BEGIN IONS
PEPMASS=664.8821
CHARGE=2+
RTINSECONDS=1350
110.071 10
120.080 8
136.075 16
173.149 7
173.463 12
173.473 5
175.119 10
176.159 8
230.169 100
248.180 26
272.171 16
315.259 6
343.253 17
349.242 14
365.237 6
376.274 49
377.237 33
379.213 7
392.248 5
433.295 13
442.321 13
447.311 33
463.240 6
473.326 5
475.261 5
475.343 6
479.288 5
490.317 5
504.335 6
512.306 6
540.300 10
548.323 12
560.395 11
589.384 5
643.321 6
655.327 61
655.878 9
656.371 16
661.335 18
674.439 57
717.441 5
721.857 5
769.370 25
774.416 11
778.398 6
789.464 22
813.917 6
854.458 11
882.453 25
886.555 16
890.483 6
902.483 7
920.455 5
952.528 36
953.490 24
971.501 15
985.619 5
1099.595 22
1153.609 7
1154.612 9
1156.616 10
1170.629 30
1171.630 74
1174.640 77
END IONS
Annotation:
  230.169 intact tag
  655.327 b3
  674.439 y4
  376.274 y1
  952.528 y6
  447.311 y2
  377.237 b1
  769.370 b4
  882.453 b5
  953.490 b6
  789.464 y5
  136.075 Y immonium
  656.371 prec-NH3 2+
  349.242 a1
  854.458 a5
  560.395 y3
  540.300 b2
  655.878 prec-H2O 2+
  120.080 F immonium
  512.306 a2
Candidate: (+229.16)-FYDNLAK(+229.16)
Certainty: 0.99
Molecular formula: C57[13C]8H99N11[15N]2O16 | Calculated monoisotopic mass: 1327.7542 Da | Mass error: -3.4 ppm | Intensity explained: 51% | Bond coverage: 6 of 6 | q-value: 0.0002 | Protein match: Protein transport protein SEC23 (CTHT_0066370, G0SGH7) | Position in protein: 333-339 | Observed mass: 1327.750 Da | Order not shown by the fragments: none

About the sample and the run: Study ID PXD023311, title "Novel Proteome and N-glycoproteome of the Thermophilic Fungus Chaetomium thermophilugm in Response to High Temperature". The sample is from Thermochaetoides thermophila. The protease used was trypsin. Fragment spectra were generated by HCD and measured on Q Exactive Plus.